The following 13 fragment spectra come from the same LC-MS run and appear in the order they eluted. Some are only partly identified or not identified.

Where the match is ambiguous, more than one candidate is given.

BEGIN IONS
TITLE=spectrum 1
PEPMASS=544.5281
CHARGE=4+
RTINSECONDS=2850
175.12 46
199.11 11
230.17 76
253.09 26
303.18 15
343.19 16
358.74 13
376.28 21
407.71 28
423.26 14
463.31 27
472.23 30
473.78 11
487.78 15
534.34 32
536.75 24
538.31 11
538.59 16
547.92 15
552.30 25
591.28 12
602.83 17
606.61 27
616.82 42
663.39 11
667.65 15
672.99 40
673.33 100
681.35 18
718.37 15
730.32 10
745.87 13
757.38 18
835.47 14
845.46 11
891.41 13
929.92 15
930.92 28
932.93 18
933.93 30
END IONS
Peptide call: (tmt)-K(tmt)EEEEEEEEASK(tmt) plus a sodium ion in place of a proton (+21.982 Da), site not determined (0.90)
Assigned peaks:
230.17 intact tag
343.19 y4 2+
358.74 b2 2+
376.28 y1
407.71 y5 2+
423.26 b3 2+
463.31 y2
472.23 y6 2+
487.78 b4 2+
534.34 y3
536.75 y7 2+
552.30 b5 2+
616.82 b6 2+
681.35 b7 2+
730.32 y10 2+
745.87 b8 2+
891.41 b11-H2O 2+

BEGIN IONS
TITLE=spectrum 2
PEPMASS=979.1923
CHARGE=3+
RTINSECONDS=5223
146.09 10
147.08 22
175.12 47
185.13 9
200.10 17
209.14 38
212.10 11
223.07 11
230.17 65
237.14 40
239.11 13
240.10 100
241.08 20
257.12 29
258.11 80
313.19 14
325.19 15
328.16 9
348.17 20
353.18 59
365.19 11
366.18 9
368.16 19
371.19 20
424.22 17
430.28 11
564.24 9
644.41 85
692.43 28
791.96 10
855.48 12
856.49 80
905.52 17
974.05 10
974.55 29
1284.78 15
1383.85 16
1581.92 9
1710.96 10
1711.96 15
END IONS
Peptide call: EQLAQQQVHVEM(ox)DVAK(tmt)PDLTAALR (0.85); alternatively other (0.15)
Assigned peaks:
175.12 y1
185.13 internal LA
200.10 internal AQ
209.14 internal VH-CO
230.17 intact tag
237.14 internal VH
240.10 b2-H2O
241.08 b2-NH3
257.12 internal QQ
258.11 b2
313.19 internal QLA
328.16 internal AQQ
348.17 internal HVE-H2O
353.18 b3-H2O
365.19 internal QVH
366.18 internal HVE
371.19 b3
424.22 b4-H2O
430.28 y4
644.41 y6
692.43 y11 2+
856.49 y8
1284.78 y10
1383.85 y11
1581.92 y13-CH4SO
1710.96 y14-CH4SO
1711.96 y14-CH4SO isotope

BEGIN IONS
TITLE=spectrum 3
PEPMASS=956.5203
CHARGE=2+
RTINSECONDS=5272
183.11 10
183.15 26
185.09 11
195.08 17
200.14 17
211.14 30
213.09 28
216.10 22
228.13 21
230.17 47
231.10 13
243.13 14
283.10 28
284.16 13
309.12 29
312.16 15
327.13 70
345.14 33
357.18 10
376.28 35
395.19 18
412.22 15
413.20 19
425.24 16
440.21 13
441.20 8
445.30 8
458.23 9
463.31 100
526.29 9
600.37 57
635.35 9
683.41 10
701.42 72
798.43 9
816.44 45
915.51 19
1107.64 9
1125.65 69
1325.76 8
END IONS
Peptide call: ETNLESLPLVDTHSK(tmt) (0.99)
Assigned peaks:
183.15 internal LP-CO
200.14 internal NL-CO
211.14 internal LP
213.09 b2-H2O
216.10 internal TN
228.13 internal NL
230.17 intact tag
231.10 b2
243.13 internal LE
327.13 b3-H2O
345.14 b3
357.18 internal NLE
376.28 y1
425.24 internal PLVD
440.21 b4-H2O
441.20 b4-NH3
445.30 y2-H2O
458.23 b4
463.31 y2
526.29 internal PLVDT
600.37 y3
683.41 y4-H2O
701.42 y4
798.43 y5-H2O
816.44 y5
915.51 y6
1107.64 y8-H2O
1125.65 y8
1325.76 y10

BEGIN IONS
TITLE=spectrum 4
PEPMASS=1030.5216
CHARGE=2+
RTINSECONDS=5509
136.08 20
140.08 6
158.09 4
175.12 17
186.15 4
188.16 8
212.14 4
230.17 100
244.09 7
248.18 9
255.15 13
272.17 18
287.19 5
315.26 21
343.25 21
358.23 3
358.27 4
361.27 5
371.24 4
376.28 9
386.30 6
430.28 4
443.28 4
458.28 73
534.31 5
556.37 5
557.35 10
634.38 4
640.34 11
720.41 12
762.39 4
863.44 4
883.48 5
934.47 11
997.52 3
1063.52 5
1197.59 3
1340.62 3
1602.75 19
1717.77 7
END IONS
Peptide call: (tmt)-IN(deam)VYYNEATGGNYVPR (0.99)
Assigned peaks:
136.08 imm(Y)
158.09 y1-NH3
175.12 y1
230.17 intact tag
244.09 internal NE
255.15 y2-NH3
272.17 y2
315.26 a1
343.25 b1
371.24 y3
458.28 b2
534.31 y4
557.35 b3
720.41 b4
762.39 y7
863.44 y8
883.48 b5
934.47 y9
997.52 b6
1063.52 y10
1197.59 b8
1340.62 y12
1602.75 y14
1717.77 y15

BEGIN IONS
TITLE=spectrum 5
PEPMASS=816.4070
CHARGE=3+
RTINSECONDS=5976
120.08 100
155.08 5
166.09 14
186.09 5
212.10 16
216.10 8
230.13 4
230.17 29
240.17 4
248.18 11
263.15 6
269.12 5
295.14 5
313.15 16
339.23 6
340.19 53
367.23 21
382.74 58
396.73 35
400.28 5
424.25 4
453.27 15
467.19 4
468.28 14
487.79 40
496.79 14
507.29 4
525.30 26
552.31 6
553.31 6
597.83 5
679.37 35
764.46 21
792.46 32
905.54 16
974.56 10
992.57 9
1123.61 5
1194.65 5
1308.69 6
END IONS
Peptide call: (tmt)-HTGPGILSMANAGPNTNGSQFF (0.99)
Assigned peaks:
120.08 imm(F)
155.08 internal GP
166.09 y1
186.09 internal AN
212.10 internal PN
216.10 internal NT
230.17 intact tag
263.15 b3 2+
269.12 internal GPN
313.15 y2
339.23 a1
340.19 b5 2+
367.23 b1
396.73 b6 2+
453.27 b7 2+
468.28 b2
487.79 b8-H2O 2+
496.79 b8 2+
507.29 b3-H2O
525.30 b3
553.31 b9-H2O 2+
597.83 b10 2+
679.37 b5
764.46 a6
792.46 b6
905.54 b7
974.56 b8-H2O
992.57 b8
1123.61 b9
1194.65 b10
1308.69 b11

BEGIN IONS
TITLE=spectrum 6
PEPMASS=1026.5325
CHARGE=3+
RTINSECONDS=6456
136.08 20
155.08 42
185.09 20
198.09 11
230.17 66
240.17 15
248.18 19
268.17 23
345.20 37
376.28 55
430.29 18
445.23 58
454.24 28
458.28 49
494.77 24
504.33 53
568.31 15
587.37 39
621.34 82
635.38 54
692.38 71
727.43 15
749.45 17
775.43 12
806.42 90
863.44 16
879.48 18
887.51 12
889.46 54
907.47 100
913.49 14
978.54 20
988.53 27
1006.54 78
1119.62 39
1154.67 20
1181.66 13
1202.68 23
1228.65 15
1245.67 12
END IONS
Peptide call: (tmt)-DLYANTVLSGGTTMYP(ox)GIADR(cit)MQK(tmt) (0.20); alternatively (tmt)-DLYANTVLSGGTTM(ox)YPGIADRMQK(tmt) with an M+1 precursor (0.10); alternatively (tmt)-DLYANTVLSGGTTM(ox)YPGIADR(cit)MQK(tmt) (0.10); alternatively (tmt)-DLYANTVLSGGTTM(ox)YPGLADR(cit)MQK(tmt) (0.10); alternatively other (0.50)
Assigned peaks for the leading candidate:
136.08 imm(Y)
230.17 intact tag
345.20 b1
376.28 y1
430.29 a2
458.28 b2
504.33 y2
621.34 b3
635.38 y3
692.38 b4
775.43 y4-NH3
806.42 b5
879.48 a6
889.46 b6-H2O
907.47 b6
988.53 b7-H2O
1006.54 b7
1119.62 b8
1245.67 b10-H2O

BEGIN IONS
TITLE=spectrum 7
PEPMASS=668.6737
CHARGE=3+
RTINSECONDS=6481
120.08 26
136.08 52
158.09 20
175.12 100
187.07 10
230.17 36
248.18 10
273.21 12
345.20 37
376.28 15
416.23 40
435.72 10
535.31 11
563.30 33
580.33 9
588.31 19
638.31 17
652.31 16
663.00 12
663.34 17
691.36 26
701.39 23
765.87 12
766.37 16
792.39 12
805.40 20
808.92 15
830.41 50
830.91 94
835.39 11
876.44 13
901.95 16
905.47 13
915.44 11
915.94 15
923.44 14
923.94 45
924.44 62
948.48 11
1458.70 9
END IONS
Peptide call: (tmt)-DAFQNAYLELGGLGER with a sodium ion in place of a proton (+21.982 Da); the site is not settled (0.90)
Assigned peaks:
120.08 imm(F)
136.08 imm(Y)
158.09 y1-NH3
175.12 y1
187.07 internal GE
230.17 intact tag
345.20 b1
416.23 b2
535.31 a3
563.30 b3
588.31 y6
663.00 p-NH3 3+
663.34 p-NH3 3+ isotope
691.36 b4
701.39 y7
805.40 b5
830.41 y15 2+
830.91 y15 2+ isotope
835.39 y8-NH3
876.44 b6
948.48 y9-NH3

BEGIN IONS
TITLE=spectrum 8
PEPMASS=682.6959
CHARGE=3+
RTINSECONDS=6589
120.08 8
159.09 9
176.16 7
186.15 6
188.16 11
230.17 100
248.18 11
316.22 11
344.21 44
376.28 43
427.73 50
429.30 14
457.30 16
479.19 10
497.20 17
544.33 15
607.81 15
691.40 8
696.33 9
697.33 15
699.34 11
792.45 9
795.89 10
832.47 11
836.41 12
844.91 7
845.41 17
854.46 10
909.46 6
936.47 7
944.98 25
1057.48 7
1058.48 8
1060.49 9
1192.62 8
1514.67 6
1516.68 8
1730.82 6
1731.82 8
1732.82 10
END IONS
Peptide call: none found

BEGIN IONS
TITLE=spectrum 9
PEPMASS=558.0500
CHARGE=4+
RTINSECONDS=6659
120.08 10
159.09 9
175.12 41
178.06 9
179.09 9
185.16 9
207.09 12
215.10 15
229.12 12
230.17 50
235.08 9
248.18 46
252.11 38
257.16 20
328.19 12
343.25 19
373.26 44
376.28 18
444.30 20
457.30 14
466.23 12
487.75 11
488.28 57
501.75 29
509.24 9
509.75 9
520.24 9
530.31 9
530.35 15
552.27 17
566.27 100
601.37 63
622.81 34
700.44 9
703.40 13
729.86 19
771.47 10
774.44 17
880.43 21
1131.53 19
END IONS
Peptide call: (tmt)-GH(cam)YTEGAELVDAVLDVVR (0.60); alternatively (tmt)-GHYTE(cam)GAELVDAVLDVVR (0.10); alternatively other (0.30)
Assigned peaks for the leading candidate:
175.12 y1
215.10 internal VD
229.12 internal LD
230.17 intact tag
257.16 y2-NH3
328.19 internal LVD
373.26 y3
466.23 b6 2+
488.28 y4
501.75 b7 2+
566.27 b8 2+
601.37 y5
622.81 b9 2+
700.44 y6
729.86 b11 2+
771.47 y7
1131.53 b8

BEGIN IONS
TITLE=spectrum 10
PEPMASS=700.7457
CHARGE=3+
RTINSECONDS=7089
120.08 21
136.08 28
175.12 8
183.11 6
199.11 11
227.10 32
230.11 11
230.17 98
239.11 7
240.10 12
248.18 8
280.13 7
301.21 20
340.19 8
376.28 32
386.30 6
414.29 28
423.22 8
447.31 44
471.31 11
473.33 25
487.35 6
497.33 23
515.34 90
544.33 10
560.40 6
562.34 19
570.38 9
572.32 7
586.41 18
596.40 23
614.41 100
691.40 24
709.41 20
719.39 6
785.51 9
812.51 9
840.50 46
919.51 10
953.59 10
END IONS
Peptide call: unassigned

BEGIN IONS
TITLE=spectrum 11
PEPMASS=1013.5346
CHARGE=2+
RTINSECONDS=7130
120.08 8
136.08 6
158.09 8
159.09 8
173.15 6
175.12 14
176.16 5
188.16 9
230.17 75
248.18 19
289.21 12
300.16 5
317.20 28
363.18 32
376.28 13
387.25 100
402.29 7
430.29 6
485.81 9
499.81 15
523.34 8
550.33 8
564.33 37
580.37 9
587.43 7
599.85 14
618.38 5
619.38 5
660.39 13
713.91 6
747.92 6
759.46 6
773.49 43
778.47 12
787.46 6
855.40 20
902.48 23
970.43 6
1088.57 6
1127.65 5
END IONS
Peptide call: (tmt)-SIQ(-nh3)FVDWC(cam)PTGFK(tmt) (0.70); alternatively other (0.30)
Assigned peaks:
120.08 imm(F)
159.09 imm(W)
230.17 intact tag
289.21 a1
317.20 b1
376.28 y1
402.29 a2
430.29 b2
523.34 y2
580.37 y3
759.46 a5
778.47 y5
787.46 b5
902.48 b6
1088.57 b7

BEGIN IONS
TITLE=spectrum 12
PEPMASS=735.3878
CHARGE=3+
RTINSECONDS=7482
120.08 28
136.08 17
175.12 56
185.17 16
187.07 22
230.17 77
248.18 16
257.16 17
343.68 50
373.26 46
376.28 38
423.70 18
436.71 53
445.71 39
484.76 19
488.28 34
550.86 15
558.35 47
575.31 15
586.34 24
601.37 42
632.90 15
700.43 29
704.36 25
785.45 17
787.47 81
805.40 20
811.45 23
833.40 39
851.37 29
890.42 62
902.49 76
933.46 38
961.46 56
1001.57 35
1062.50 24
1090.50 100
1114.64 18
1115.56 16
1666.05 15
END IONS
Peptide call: (tmt)-GH(ox)YTEGAELVDSVLDVVR (0.70); alternatively other (0.30)
Assigned peaks:
136.08 imm(Y)
175.12 y1
187.07 internal EG
230.17 intact tag
257.16 y2-NH3
343.68 b4-H2O 2+
373.26 y3
436.71 b6-H2O 2+
445.71 b6 2+
488.28 y4
575.31 a3
601.37 y5
700.43 y6
704.36 b4
787.47 y7
805.40 a5
833.40 b5
890.42 b6
902.49 y8
933.46 a7
961.46 b7
1001.57 y9
1062.50 a8
1090.50 b8
1114.64 y10

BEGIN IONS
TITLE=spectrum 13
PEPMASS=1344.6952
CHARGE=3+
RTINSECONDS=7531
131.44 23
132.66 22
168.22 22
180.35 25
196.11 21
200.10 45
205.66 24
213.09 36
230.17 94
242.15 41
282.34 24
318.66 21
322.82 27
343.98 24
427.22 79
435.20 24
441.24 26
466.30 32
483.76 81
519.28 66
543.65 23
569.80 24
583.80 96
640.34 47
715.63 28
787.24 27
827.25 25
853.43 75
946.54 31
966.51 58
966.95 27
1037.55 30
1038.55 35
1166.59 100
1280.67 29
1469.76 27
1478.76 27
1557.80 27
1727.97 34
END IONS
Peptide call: (tmt)-VHEEEIAELQAQIQYAQISVEM(ox)DVSSK(tmt)PDLSA (0.80); alternatively (tmt)-VHEEEIAELQAQIQYAQISVEMDVSSK(tmt)P(ox)DLSA (0.05)
Assigned peaks for the leading candidate:
200.10 internal QA
213.09 internal PD
230.17 intact tag
242.15 internal LQ
427.22 b5 2+
441.24 internal LQAQ
466.30 b2
483.76 b6 2+
519.28 b7 2+
583.80 b8 2+
640.34 b9 2+
853.43 b5
946.54 y7
966.51 b6
1037.55 b7
1038.55 b7 isotope
1166.59 b8
1478.76 b11

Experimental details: organism=Mus musculus. Recorded for this sample: material: spinal cord, Triton X-100 insoluble fraction; extract: 0.5% Triton X-100 insoluble fraction. Digestion of the proteins employed trypsin. MS instrument: Orbitrap Fusion Lumos.